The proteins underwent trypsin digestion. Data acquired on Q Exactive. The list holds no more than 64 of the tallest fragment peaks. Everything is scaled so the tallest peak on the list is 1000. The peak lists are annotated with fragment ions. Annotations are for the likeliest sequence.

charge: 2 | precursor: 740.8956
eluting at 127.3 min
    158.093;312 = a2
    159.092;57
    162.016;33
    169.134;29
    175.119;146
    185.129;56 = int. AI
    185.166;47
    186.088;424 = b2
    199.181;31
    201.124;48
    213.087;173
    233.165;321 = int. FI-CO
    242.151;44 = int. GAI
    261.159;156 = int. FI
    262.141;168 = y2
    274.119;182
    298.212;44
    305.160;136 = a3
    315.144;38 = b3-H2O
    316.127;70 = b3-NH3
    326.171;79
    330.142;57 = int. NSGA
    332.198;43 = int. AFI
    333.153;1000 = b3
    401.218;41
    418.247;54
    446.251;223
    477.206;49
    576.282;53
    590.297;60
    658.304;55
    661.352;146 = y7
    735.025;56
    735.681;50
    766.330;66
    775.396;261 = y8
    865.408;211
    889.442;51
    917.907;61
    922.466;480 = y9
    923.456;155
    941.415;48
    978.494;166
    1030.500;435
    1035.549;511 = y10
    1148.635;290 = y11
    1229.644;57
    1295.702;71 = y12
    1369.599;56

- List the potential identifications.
  NAFILFNSGAIADK (firm, 99%)

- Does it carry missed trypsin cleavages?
  Zero missed sites.

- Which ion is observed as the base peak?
  For m/z 333.153, the assignment is b3: the first 3 residues (NAF), charge 1+.